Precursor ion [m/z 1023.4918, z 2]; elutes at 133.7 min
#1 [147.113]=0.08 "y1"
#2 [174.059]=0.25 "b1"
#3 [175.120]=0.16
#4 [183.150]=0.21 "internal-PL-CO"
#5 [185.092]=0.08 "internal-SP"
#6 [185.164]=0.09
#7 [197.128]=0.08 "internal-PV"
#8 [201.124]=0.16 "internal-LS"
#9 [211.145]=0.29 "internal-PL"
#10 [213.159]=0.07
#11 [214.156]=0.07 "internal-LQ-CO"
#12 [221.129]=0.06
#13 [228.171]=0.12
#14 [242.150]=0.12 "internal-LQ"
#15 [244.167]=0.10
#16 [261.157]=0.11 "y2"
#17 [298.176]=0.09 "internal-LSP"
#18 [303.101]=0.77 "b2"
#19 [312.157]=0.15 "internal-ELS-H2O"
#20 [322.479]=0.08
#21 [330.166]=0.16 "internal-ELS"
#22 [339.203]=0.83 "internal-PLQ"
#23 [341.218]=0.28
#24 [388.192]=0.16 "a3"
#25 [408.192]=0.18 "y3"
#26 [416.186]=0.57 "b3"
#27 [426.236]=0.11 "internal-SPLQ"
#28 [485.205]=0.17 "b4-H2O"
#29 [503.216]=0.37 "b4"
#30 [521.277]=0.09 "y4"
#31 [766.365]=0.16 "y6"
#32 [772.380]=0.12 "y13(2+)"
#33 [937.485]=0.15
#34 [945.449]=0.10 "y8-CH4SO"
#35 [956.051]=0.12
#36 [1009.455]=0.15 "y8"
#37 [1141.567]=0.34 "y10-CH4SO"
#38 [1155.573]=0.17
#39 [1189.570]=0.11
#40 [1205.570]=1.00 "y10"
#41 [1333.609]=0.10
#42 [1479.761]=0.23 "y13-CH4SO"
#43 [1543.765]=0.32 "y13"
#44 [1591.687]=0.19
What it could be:
1. (ac)-MELSPLQPVNENMLM(ox)NK (confidence 0.99)
Modifications: acetylation on the N-terminus and oxidation on M15
Monoisotopic mass: 2044.9632 Da
Backbone bonds with an ion: 11 of 16
Source protein: DNA topoisomerase 2-alpha (Top2a, Q01320)
Organism: Mus musculus
Neutral mass: 2044.969 Da

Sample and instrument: The sample comes from Mus musculus. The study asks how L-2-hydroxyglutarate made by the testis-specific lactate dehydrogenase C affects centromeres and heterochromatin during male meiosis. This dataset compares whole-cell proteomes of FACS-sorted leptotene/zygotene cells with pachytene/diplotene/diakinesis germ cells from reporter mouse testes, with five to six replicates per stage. Digestion protease: trypsin. Acquisition: HCD on Q Exactive Plus.